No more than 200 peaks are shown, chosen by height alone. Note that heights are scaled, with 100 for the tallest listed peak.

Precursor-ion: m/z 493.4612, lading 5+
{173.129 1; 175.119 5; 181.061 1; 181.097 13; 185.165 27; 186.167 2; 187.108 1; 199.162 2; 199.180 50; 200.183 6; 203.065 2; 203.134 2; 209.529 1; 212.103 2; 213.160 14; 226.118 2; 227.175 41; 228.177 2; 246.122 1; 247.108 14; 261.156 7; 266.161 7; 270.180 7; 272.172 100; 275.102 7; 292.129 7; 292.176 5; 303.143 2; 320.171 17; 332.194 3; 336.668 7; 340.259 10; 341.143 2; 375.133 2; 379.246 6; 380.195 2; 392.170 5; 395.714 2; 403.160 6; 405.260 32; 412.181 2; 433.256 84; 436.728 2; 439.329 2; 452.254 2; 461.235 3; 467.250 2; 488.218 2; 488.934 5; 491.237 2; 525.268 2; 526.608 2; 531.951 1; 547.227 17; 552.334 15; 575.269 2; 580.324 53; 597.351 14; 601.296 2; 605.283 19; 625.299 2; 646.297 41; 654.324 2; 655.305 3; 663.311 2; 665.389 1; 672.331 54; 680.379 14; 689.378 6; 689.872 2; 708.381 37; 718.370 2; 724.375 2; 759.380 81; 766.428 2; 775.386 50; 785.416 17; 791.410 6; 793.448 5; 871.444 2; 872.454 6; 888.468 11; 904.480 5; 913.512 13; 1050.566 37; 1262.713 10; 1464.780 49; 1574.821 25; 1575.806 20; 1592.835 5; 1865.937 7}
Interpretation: RYIFQYQSDVIHKIPNEANK (0.99)
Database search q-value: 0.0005 | Protein: Vitellogenin (NEMVEDRAFT_v1g205229, A7S177) | Position in protein: 21-40 | Protein's organism: Nematostella vectensis | Neutral mass: 2462.270 Da | Order not fixed by the main ion series: R1-Y2, V10-I11, N19-K20
Peak assignments:
185.165 → VI-CO internal
186.167 → VI-CO internal+i
203.065 → SD internal
212.103 → PN internal
213.160 → VI internal
261.156 → y2
266.161 → HK internal
292.129 → QY internal
292.176 → a2
303.143 → b2-NH3
320.171 → b2
332.194 → y3
336.668 → y6²⁺
341.143 → PNE internal
379.246 → IHK internal
405.260 → a3
412.181 → PNEA internal
433.256 → b3
461.235 → y4
488.934 → y13³⁺
575.269 → y5
580.324 → b4
654.324 → y6-H2O
655.305 → y6-NH3
672.331 → y6
680.379 → y12-H2O²⁺
689.378 → y12²⁺
708.381 → b5
724.375 → y13-NH3²⁺
785.416 → y7
871.444 → b6
913.512 → y8
1050.566 → y9
1262.713 → y11
1464.780 → y13
1574.821 → y14-H2O
1592.835 → y14
1865.937 → y16-H2O

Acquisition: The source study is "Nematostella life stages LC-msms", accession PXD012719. Material from Nematostella vectensis was analysed. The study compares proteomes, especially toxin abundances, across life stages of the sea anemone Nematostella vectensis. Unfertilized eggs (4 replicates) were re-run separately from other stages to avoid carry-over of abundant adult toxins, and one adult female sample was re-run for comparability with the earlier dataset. Cleavage enzyme: trypsin. Data were collected on Q Exactive. Processing: isotope clusters collapsed and converted to charge 1; other peaks left as measured.